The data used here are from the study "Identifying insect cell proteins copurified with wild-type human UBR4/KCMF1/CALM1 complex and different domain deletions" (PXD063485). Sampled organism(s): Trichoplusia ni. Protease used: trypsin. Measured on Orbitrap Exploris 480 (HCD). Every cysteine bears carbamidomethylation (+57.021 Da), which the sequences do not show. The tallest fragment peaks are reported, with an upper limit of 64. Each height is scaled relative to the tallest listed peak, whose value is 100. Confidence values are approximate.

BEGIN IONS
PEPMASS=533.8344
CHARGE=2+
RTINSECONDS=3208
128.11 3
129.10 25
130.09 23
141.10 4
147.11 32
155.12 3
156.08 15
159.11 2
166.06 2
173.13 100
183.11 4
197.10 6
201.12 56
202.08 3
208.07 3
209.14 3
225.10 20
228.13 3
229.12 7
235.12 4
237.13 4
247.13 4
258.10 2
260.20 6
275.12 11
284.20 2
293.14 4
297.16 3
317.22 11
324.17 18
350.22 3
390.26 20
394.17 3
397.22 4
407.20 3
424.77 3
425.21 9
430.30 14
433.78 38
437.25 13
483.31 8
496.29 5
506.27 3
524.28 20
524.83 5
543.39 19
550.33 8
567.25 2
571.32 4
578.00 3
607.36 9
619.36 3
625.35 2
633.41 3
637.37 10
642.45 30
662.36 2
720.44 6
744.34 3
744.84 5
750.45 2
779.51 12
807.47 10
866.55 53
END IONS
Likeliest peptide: TVSHVIIGLK
Confidence: 99%
Elemental formula: C49H87N13O13
Calculated monoisotopic mass: 1065.6546 Da
Precursor mass error: -0.4 ppm
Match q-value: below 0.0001
Precursor neutral mass: 1065.654 Da
Order taken from the database: none
Interpreted peaks:
a2	173.13
b2	201.12
y8	866.55
y8++	433.78
y1	147.11
y6	642.45
y1-H2O	129.10
y1-NH3	130.09
int SH	225.10
y7++	390.26
b5	524.28
y5	543.39
int VSH	324.17
y4	430.30
int SHVI	437.25
y7	779.51
y3	317.22
b6	637.37
b8	807.47
b4	425.21
y9++	483.31
int SH-CO	197.10
y2	260.20
a5	496.29
precursor-H2O++	524.83
b2-H2O	183.11
a4	397.22
int HV	237.13
y8-H2O++	424.77
int HV-CO	209.14
b4-H2O	407.20
b5-H2O	506.27
b6-H2O	619.36
int HVI	350.22
int IIG	284.20
b7	750.45